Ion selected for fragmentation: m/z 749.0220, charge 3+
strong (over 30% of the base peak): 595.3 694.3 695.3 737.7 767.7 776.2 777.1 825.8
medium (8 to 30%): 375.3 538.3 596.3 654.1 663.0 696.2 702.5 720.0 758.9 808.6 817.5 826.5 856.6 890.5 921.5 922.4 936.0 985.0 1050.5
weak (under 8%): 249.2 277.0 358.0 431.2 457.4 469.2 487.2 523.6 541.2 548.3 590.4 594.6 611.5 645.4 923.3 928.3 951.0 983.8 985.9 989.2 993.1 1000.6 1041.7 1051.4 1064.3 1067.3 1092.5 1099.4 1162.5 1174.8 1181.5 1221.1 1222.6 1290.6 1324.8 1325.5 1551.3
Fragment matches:
375.3: y3 +NNK
538.3: y4 +Y
595.3: y5 +G
694.3: y6 +V
921.5: y8 +NI
985.0: y17^2
277.0: b2 +YL
856.6: b7
1067.3: b9 +PN
1181.5: b10 +N
1324.8: b11 +E[+14.0157]
663.0: b11^2
720.0: b12^2 +N
776.2: b13^2 +I
825.8: b14^2 +V
936.0: b16^2 +GY
993.1: b17^2 +N
654.1: b11-H2O^2
249.2: a2
767.7: b13-H2O^2 or b13-NH3^2
596.3: y5 13C
First choice: YLTEHPDPNNE[+14.0157]NIVGYNNK, 0.85
Modifications: methylation on E11
Calculated mass: 2244.0447 Da
Organism: Homo sapiens
Neutral mass: 2244.044 Da
Order not shown by the fragments: Y1-L2, T3-D7, P8-N9, N18-K19

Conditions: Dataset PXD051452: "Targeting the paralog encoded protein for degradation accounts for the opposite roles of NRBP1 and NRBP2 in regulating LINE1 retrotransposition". The biological material was derived from Homo sapiens. The study asks how the paralogous pseudokinases NRBP1 and NRBP2 regulate LINE1 retrotransposition. Endogenous NRBP1/2 was immunoprecipitated from MCF-7 cells with an antibody recognising both proteins and compared with a normal rabbit IgG control, in three replicates, to define the interactome. CHAPS lysis, anti-NRBP1/2 or IgG immunoprecipitation on Protein G Dynabeads, 4–12% Bis-Tris gel, in-gel trypsin digestion; nanoLC C18 on LTQ Orbitrap XL (TOP5) or Orbitrap Elite (TOP25), data-dependent acquisition. Enzymatic digestion was performed using trypsin. Fragment tolerance: 0.5 m/z.